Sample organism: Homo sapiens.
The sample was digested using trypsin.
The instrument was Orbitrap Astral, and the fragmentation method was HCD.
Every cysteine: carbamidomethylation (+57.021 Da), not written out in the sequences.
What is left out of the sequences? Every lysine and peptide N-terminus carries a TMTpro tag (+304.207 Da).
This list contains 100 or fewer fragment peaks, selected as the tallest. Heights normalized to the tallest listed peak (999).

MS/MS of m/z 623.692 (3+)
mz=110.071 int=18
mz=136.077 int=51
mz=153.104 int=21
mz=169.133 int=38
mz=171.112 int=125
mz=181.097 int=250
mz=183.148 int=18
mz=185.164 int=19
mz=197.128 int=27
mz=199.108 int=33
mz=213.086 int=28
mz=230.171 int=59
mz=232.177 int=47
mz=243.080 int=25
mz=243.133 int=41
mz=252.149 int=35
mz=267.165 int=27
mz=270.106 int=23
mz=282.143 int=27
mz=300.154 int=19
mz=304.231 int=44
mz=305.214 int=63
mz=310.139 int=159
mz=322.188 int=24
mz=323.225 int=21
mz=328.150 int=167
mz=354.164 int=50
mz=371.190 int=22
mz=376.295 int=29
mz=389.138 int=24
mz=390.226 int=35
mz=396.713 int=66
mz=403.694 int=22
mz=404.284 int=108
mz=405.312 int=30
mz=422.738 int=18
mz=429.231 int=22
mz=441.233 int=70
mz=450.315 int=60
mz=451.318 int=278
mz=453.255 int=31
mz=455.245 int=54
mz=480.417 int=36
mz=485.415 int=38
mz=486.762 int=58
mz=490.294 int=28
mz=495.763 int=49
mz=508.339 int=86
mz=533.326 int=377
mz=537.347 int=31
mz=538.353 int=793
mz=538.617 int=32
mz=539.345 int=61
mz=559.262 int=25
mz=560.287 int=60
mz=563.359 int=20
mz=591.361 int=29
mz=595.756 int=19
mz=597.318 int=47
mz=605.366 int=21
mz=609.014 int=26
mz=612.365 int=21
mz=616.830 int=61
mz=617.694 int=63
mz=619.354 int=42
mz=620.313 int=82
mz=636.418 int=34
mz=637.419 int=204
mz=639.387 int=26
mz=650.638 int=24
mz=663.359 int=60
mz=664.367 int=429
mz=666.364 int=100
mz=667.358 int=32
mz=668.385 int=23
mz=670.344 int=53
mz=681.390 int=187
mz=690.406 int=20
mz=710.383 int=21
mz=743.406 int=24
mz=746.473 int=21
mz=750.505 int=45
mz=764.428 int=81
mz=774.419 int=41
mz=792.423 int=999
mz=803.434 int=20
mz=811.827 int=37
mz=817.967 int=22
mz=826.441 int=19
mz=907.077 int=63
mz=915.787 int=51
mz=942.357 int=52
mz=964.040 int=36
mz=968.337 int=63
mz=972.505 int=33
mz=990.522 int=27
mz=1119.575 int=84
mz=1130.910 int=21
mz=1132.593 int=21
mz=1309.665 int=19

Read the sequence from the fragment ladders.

Given a precursor m/z of 623.692 and a charge of 3+, the neutral mass equals 1868.054 Da.

The y-ion series, read from the C-terminus, with a start of 19.018 (water plus a proton):
y1 451.318: +432.300 = K(+304.21)
y2 538.353: +87.035 = S
y3 637.419: +99.066 = V
y4 750.505: +113.086 = L/I
From the last y ion up to MH+: 1118.56 = a stretch that the mass alone does not identify

b ions, from the N-terminus, starting at a proton (1.007):
b1 404.284: +403.277 = V with the terminal +304.21
b2 533.326: +129.042 = E
b3 664.367: +131.041 = M
b4 792.423: +128.056 = Q
b6 990.522: +198.099 = a gap (could be P + T, in either order)
b7 1119.575: +129.053 = E

These steps get as far as VEMQ[gap 198.099]ELVSK, leaving the gaps open. I and L are not distinguished.

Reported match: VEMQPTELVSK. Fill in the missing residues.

The gap of 198.099 is PT, calculated 198.100.
The peptide's calculated mass is 1868.057 Da.

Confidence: 0.99
Assigned peaks: int PT-CO at 171.112, int PT-H2O at 181.097, int PT at 199.108, int EL at 243.133, cleaved tag at 305.214, int PTE-H2O at 310.139, int PTE at 328.150, b1 at 404.284, int PTEL at 441.233, y1 at 451.318, b2 at 533.326, y2 at 538.353, prec-H2O+++ at 617.694, y3 at 637.419, b3 at 664.367, y4 at 750.505, a4 at 764.428, b4-H2O at 774.419, b4 at 792.423, b6-H2O at 972.505, b6 at 990.522, b7 at 1119.575